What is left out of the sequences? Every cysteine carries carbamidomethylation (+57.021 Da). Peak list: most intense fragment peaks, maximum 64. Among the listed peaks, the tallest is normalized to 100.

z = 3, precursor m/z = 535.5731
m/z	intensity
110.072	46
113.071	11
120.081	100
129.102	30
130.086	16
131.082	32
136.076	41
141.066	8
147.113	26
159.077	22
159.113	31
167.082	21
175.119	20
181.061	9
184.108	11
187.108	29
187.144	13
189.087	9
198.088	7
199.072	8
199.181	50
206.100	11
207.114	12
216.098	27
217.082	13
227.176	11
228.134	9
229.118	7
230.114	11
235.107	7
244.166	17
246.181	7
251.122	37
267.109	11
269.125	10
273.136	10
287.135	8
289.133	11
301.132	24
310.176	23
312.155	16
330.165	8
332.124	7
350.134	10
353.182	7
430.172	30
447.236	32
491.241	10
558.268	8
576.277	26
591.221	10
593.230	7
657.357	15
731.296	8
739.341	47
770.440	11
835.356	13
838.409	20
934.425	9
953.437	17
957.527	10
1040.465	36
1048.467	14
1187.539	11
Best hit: ASQMFSDVYEHYK
Conf.: 99%
PTMs: none
Elemental formula: C72H101N17O23S
Monoisotopic mass: 1603.6977 Da
Precursor mass error: -0.1 ppm
Share of listed intensity explained: 59%
Cleavages seen: 11 of 12
Neutral mass: 1603.697 Da
Order not fixed by the main ion series: A1-S2
Peak assignments: 110.07 immonium H, 120.08 immonium F, 129.10 y1-H2O, 130.09 y1-NH3, 131.08 a2, 136.08 immonium Y, 141.07 b2-H2O, 147.11 y1, 159.08 b2, 198.09 int(SQ-H2O), 207.11 int(FS-CO), 216.10 int(SQ), 235.11 int(FS), 267.11 int(EH), 269.13 b3-H2O, 273.14 int(HY-CO), 287.14 b3, 301.13 int(HY), 310.18 y2, 332.12 int(FSD-H2O), 350.13 int(FSD), 430.17 int(YEH), 447.24 y3, 558.27 y4-H2O, 576.28 y4, 739.34 y5, 838.41 y6, 953.44 y7, 1040.47 y8, 1187.54 y9

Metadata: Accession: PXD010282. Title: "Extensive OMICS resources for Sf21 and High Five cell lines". Organisms in this study: Spodoptera frugiperda and Trichoplusia ni. Sample details: strain: Sf21; material: cells; extract: tryptic peptides, high pH reversed-phase prefractionated; method: MaxQuant Andromeda peak list, HCD FTMS. Protease used: trypsin. Peaks come from MaxQuant's processed lists, in which most multiply charged fragments are given as 1+.